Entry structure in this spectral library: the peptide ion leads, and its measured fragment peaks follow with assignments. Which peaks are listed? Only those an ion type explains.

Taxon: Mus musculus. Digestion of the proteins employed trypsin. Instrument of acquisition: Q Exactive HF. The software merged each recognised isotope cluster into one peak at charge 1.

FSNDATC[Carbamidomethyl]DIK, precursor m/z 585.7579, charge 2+
84.081,100 "imm. K-NH3"
86.096,505 "imm. L/I"
87.055,80 "imm. N"
120.081,1000 "imm. F"
129.102,125 "y1-H2O"
130.086,69 "y1-NH3"
133.043,34 "imm. C(cam)"
147.112,133 "y1"
207.112,250 "a2"
235.106,78 "b2"
260.196,136 "y2"
317.109,33 "SND internal"
375.222,34 "y3"
377.111,65 "TC[Carbamidomethyl]D internal"
535.252,50 "y4"
636.300,85 "y5"
707.342,89 "y6"
822.363,45 "y7"
936.401,46 "y8"
Assignment confidence: near certain

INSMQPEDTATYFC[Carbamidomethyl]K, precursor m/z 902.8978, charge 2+
136.075,149 "imm. Y"
147.112,112 "y1"
211.107,160 "b2-NH3"
228.134,531 "b2"
297.156,393 "b3-H2O"
307.143,274 "y2"
315.166,377 "b3"
333.122,168 "NSM internal"
342.128,181 "PED internal"
454.211,217 "y3"
615.262,101 "PEDTAT internal"
617.278,185 "y4"
718.320,125 "y5"
789.364,142 "y6"
890.413,177 "y7"
1231.531,1000 "y10"
Assignment confidence: near certain

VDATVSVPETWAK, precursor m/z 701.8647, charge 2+
129.102,136 "y1-H2O"
130.086,119 "y1-NH3"
147.112,118 "y1"
159.090,122 "imm. W"
187.107,204 "a2"
201.124,107 "y2-NH3"
215.102,700 "b2"
218.148,80 "y2"
270.107,238 "DAT-H2O internal"
286.139,244 "b3"
288.118,94 "DAT internal"
310.137,103 "PET-H2O internal"
328.149,204 "PET internal"
369.175,450 "b4-H2O"
387.189,274 "b4"
404.228,168 "y3"
407.208,75 "y7-NH3²⁺"
468.248,82 "b5-H2O"
505.273,241 "y4"
731.367,1000 "y6"
917.458,426 "y8"
1016.532,112 "y9"
Assignment confidence: near certain